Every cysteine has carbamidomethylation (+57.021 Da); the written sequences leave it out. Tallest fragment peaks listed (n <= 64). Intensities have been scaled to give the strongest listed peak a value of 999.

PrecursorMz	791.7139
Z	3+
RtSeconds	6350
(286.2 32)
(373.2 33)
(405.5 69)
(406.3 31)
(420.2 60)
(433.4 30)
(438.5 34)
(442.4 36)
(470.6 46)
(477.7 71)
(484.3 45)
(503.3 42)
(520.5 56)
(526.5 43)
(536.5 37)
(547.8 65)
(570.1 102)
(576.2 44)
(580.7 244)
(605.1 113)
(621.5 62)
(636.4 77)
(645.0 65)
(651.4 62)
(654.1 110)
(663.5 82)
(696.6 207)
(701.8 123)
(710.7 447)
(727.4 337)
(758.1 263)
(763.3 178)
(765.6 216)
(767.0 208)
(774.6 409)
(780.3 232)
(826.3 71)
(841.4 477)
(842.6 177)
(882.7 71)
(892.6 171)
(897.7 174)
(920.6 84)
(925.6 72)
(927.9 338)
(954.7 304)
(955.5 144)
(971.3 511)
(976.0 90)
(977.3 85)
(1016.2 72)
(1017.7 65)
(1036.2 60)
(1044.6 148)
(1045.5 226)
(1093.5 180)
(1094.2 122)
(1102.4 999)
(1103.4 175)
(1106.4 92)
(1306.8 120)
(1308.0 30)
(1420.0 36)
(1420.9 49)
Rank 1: GIDFSADTIEKELLNFCSDAK, probability 99%
PTMs: only the fixed ones | Molecular formula: C103H161N25O37S | Mass error: -0.3 ppm | Matched intensity: 59% | Bond coverage: 11 of 20 | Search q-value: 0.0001 | Precursor neutral mass: 2372.120 Da | Order not shown by the fragments: G1-I2, A6-I9, E10-E12, S18-K21
Fragment matches: {"y4": 420.2, "y6": 727.4, "y7": 841.4, "y8": 954.7, "y16++": 927.9, "y17++": 971.3, "y18++": 1044.6, "y19++": 1102.4, "b3": 286.2, "b4": 433.4, "b5": 520.5, "b9": 920.6, "b12": 1306.8, "b13": 1420.0, "b13++": 710.7, "b16++": 897.7, "b12-H2O++": 645.0, "b14-H2O++": 758.1, "b11-H2O++ or y5": 580.7, "b12++ or y11-H2O++": 654.1, "b14++ or y20-H2O+++": 767.0, "y19-H2O++ or y19-NH3++": 1093.5, "y7 isotope": 842.6, "y8 isotope": 955.5, "b12 isotope": 1308.0}

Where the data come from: The runs appear to be MaxQuant result tables from an Orbitrap Elite acquisition labelled 'Sol', possibly a soluble fraction, numbered 2 to 6. For digestion, trypsin was used. MS2 resolution: low (0.5 m/z tolerance).